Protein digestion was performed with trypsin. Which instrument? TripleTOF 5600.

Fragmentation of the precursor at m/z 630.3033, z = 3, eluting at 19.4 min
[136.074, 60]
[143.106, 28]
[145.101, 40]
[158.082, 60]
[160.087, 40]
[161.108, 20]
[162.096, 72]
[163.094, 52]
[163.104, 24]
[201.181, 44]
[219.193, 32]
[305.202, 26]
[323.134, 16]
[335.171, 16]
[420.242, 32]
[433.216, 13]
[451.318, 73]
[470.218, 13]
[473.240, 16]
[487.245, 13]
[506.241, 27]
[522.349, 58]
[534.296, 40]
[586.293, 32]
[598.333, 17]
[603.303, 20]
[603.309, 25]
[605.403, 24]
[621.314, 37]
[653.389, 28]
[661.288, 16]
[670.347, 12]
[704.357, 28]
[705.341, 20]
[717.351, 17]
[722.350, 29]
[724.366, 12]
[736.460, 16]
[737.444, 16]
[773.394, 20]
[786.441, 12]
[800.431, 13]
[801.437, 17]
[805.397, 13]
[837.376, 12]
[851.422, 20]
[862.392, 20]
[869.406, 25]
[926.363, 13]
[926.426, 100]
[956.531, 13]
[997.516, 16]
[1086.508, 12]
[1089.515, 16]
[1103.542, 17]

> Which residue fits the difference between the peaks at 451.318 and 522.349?
Peak-to-peak difference 71.031; matches alanine (A), residue mass 71.037.

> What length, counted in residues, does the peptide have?
The peptide has 11 residues.

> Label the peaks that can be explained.
| m/z | ion |
|---|---|
| 451.318 | y1 +K[+304.2054] |
| 522.349 | y2 +A |
| 653.389 | y3 +M |
| 800.431 | y4 +M[+15.9949] |
| 420.242 | b1 +[+304.2054]-D |
| 621.314 | b3 +NS |
| 722.350 | b4 +T |
| 869.406 | b5 +M[+15.9949] |
| 926.426 | b6 +G |
| 603.303 | b3-18 |
| 704.357 | b4-18 |
| 705.341 | b4-17 |
| 805.397 | b5-64 |
| 136.074 | imm Y |

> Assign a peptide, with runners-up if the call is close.
1) [+304.2054]-DNSTM[+15.9949]GYM[+15.9949]MAK[+304.2054], 90%
2) [+304.2054]-DNSTM[+15.9949]GYMM[+15.9949]AK[+304.2054], 5%
Too few site-determining ions to place the modification firmly.